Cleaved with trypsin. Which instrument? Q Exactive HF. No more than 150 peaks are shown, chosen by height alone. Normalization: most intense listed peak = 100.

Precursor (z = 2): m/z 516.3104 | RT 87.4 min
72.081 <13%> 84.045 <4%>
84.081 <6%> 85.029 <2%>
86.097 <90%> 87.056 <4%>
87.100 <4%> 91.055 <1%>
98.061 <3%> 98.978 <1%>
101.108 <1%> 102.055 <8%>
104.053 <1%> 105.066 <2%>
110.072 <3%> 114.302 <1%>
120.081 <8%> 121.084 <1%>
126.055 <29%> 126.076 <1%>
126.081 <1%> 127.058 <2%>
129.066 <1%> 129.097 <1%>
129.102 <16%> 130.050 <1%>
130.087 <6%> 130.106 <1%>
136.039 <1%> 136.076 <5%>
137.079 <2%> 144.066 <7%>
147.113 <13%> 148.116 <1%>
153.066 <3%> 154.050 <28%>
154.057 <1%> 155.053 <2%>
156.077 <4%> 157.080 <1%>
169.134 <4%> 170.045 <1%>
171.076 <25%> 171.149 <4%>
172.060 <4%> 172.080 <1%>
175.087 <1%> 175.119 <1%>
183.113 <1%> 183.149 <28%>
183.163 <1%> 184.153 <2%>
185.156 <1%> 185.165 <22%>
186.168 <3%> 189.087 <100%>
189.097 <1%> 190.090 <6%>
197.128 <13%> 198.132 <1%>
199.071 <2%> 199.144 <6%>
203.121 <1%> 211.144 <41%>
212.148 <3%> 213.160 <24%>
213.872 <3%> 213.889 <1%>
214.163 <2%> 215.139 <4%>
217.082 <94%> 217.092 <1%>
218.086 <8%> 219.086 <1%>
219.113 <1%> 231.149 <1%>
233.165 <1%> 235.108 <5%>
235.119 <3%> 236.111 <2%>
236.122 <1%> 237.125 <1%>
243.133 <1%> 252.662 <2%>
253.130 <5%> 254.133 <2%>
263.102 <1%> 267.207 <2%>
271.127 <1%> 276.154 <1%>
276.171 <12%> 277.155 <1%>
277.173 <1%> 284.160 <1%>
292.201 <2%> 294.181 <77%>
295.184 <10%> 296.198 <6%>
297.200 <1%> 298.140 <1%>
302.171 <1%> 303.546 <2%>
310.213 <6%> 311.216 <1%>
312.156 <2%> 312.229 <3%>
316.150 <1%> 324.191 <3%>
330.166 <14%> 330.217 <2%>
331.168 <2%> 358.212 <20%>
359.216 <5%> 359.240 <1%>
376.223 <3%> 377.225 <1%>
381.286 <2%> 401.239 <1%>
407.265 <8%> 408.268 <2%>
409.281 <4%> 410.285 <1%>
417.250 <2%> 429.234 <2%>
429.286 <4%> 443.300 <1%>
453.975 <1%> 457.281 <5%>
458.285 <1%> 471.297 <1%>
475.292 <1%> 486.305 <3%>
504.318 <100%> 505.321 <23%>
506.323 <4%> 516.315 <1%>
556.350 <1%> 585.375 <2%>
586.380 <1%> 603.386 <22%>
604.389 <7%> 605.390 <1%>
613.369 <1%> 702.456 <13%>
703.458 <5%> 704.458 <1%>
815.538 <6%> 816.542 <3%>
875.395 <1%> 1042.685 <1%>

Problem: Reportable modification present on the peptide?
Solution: Nope.

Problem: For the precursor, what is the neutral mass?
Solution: The expression (m/z − 1.00728) × 2 evaluates to 1030.606 Da.

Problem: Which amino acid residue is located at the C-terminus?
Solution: It is lysine (K).

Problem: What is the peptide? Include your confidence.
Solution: SEIVVPIFK
Estimated confidence: 99%

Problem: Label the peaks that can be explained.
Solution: 189.087 a(2), 504.318 y(4), 217.082 b(2), 86.097 immonium L/I, 294.181 y(2), 211.144 PI internal, 183.149 PI-CO internal, 213.160 IV internal, 505.321 y(4) isotope, 185.165 IV-CO internal, 603.386 y(5), 358.212 PIF internal, 129.102 y(1)-H2O, 330.166 b(3), 147.113 y(1), 702.456 y(6), 72.081 immonium V, 197.128 VP internal, 276.171 y(2)-H2O, 295.184 y(2) isotope, 102.055 immonium E, 407.265 y(3), 218.086 b(2) isotope, 120.081 immonium F, 604.389 y(5) isotope, 296.198 VVP internal, 190.090 a(2) isotope, 130.087 y(1)-NH3, 310.213 VPI internal, 84.081 immonium K-NH3, 199.144 VV internal, 815.538 y(7), 457.281 VPIF internal, 359.216 PIF internal isotope, 703.458 y(6) isotope, 171.149 VV-CO internal, 87.100 immonium L/I isotope, 84.045 immonium E-H2O, 409.281 IVVP internal, 215.139 EI-CO internal, 506.323 y(4) 2nd isotope, 169.134 VP-CO internal, 212.148 PI internal isotope, 186.168 IV-CO internal isotope, 486.305 y(4)-H2O, 312.229 IVV internal, 816.542 y(7) isotope, 214.163 IV internal isotope, 184.153 PI-CO internal isotope, 252.662 y(4)++, 312.156 b(3)-H2O, 199.071 b(2)-H2O, 331.168 b(3) isotope, 429.234 b(4), 408.268 y(3) isotope, 458.285 VPIF internal isotope, 302.171 a(3), 704.458 y(6) 2nd isotope, 605.390 y(5) 2nd isotope, 277.155 y(2)-NH3, 277.173 y(2)-H2O isotope, 311.216 VPI internal isotope, 297.200 VVP internal isotope, 243.133 EI internal, 410.285 IVVP internal isotope, 101.108 immonium K, 198.132 VP internal isotope, 130.106 y(1)-H2O isotope, 401.239 a(4), 148.116 y(1) isotope, 121.084 immonium F isotope